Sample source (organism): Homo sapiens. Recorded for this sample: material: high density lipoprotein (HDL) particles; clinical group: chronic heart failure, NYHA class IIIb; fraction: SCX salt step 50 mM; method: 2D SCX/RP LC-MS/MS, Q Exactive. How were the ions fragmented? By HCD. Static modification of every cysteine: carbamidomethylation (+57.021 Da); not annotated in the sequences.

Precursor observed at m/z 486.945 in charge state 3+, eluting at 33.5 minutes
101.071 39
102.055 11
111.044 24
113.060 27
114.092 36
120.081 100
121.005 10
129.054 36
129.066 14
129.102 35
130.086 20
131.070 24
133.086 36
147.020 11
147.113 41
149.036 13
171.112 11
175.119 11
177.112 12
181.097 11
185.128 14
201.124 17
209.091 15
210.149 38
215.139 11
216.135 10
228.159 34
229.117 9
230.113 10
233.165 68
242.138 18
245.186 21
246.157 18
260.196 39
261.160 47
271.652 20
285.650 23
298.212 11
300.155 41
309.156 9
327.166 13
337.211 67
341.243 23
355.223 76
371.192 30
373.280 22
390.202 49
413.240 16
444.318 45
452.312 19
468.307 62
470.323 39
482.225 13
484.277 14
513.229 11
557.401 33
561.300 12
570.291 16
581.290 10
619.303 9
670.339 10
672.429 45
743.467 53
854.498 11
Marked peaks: [(147.11, "y1 +K"), (260.20, "y2 +L"), (373.28, "y3 +L"), (444.32, "y4 +A"), (557.40, "y5 +I"), (672.43, "y6 +D"), (743.47, "y7 +A"), (261.16, "b2 +FL"), (390.20, "b3 +E"), (129.10, "y1-18"), (130.09, "y1-17"), (854.50, "y8-17"), (570.29, "b5-18"), (233.17, "a2"), (298.21, "IAL internal"), (300.16, "ADI internal"), (309.16, "PTQ-18 internal"), (327.17, "PTQ internal"), (371.19, "ADIA internal"), (413.24, "DIAL internal"), (513.23, "PTQAD internal"), (101.07, "immonium Q"), (102.06, "immonium E"), (120.08, "immonium F")]
Plausible peptides:
#1 FLEPTQADIALLK, probability 99%
Modifications: none | Matched intensity: 48% | Protein's organism: Homo sapiens | Measured neutral mass: 1457.813 Da | Order not shown by the fragments: F1-L2, P4-Q6